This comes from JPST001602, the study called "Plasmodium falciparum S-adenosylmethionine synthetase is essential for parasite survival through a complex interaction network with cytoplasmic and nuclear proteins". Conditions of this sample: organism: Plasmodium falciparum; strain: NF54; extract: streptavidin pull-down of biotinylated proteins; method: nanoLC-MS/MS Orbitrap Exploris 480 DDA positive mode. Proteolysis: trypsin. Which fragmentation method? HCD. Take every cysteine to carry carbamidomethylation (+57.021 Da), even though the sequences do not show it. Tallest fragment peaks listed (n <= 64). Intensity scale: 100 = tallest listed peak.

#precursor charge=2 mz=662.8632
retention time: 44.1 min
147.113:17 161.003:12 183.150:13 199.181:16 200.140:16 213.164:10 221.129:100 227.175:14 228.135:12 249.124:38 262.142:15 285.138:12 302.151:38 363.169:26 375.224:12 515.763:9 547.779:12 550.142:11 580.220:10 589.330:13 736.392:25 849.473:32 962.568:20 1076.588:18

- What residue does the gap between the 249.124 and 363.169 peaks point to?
  Here the gap is 114.045, a match for asparagine (N) with its residue mass of 114.043.

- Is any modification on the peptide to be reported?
  No.

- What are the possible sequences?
  1) TFNLLFDVIDK (confident, 99%)

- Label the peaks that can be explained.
  - y1, 147.11
- int(LL-CO), 199.18
- int(NL-CO), 200.14
- a2, 221.13
- int(LL), 227.18
- int(NL), 228.14
- b2, 249.12
- y2, 262.14
- b3, 363.17
- y3, 375.22
- b5, 589.33
- b6, 736.39
- y7, 849.47
- y8, 962.57
- y9, 1076.59

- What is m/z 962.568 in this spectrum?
  m/z 962.568 corresponds to y8, i.e. the last 8 residues (LLFDVIDK), charge 1+.

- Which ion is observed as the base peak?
  The peak at m/z 221.129 belongs to a2, i.e. the first 2 residues (TF), charge 1+, minus CO.

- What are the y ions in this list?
  y1, y2, y3, y7, y8 and y9.